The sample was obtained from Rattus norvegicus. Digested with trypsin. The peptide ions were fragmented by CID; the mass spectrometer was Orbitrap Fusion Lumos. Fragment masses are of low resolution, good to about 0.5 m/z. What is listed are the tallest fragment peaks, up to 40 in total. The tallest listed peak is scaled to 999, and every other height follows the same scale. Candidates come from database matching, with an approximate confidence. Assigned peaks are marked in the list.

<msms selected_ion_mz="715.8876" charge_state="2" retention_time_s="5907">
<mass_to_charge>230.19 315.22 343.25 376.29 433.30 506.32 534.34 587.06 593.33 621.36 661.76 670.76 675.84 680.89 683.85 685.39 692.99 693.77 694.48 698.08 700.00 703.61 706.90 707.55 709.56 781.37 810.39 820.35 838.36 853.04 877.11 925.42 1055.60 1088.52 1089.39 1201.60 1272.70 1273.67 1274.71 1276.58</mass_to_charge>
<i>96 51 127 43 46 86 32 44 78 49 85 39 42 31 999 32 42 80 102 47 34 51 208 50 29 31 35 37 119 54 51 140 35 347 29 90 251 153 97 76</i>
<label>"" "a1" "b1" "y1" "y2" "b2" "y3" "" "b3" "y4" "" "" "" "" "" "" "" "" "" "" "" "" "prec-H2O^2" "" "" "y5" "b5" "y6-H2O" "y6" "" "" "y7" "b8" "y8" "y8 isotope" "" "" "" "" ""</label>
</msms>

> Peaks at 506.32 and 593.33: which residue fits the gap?
They sit 87.01 apart, and that matches serine (S) (residue mass 87.03).

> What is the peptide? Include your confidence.
- [TMT6plex]-IYSGC[Carbamidomethyl]STGK[TMT6plex] - 99%

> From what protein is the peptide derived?
DDB1- and CUL4-associated factor 11 (Dcaf11, Q5M9G8), residues 456 to 464.

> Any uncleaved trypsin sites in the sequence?
Zero.

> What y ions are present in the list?
y1, y2, y3, y4, y5, y6, y7 and y8.

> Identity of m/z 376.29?
mz=376.29; ion=y1; description=the last residue (K), charge 1+